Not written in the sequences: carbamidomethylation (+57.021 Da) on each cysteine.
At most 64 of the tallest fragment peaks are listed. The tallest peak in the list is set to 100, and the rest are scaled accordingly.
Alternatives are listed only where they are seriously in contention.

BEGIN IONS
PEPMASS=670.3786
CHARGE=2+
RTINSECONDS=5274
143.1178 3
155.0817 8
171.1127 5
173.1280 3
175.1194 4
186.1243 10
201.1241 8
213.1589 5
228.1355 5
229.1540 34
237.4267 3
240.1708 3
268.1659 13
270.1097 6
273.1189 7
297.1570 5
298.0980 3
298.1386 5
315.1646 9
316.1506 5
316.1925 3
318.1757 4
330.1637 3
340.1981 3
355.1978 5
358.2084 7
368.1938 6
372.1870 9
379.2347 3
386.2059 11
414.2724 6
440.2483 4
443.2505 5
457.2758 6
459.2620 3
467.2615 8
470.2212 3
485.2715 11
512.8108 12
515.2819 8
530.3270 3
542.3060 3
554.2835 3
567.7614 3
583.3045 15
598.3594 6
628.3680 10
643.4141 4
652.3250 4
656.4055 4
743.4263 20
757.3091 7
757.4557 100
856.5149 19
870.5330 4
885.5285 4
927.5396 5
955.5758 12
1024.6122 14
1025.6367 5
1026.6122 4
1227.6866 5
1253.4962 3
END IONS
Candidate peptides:
1. LSDPGIPVSVLSR | highly likely, 90%
Elemental formula: C59H102N16O19
Monoisotopic mass: 1338.7507 Da
Error: -6.0 ppm
Intensity explained: 40%
Bond coverage: 5 of 12
Protein match: Tyrosine-protein kinase (Jak1, A0A8C2LLJ5)
Location: 735-747
Organism: Cricetulus griseus
Interpreted peaks: {"173.1280": "a2", "175.1194": "y1", "201.1241": "b2", "268.1659": "int(PGI)", "270.1097": "int(DPG)", "298.1386": "b3-H2O", "316.1506": "b3", "358.2084": "y3-NH3", "379.2347": "y7^2", "457.2758": "y4-NH3", "470.2212": "b5", "512.8108": "y10^2", "583.3045": "b6", "757.4557": "y7", "870.5330": "y8", "1024.6122": "y10"}
Probable co-eluting peptide: LGGSAVISLEGKPL (2+, m/z 670.89): b2 171.1127, b3 228.1355, y2 229.1540, b4 315.1646, b5 386.2059, y4 414.2724, b6 485.2715, b7 598.3594, y7 743.4263, y8 856.5149, y9 955.5758, y10 1026.6122, y13 1227.6866

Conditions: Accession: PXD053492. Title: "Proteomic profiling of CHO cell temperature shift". Organism(s): Cricetulus griseus. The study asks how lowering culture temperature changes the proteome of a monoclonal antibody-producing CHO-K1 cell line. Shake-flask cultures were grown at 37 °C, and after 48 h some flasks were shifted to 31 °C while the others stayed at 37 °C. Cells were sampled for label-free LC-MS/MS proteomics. The sample: strain: CHO-K1 (monoclonal antibody producing); material: cells; medium: SFM-II; treatment: temperature shift to 31 °C. The enzyme used for digestion was trypsin. The measurements used Orbitrap Eclipse as the mass spectrometer and HCD for fragmentation.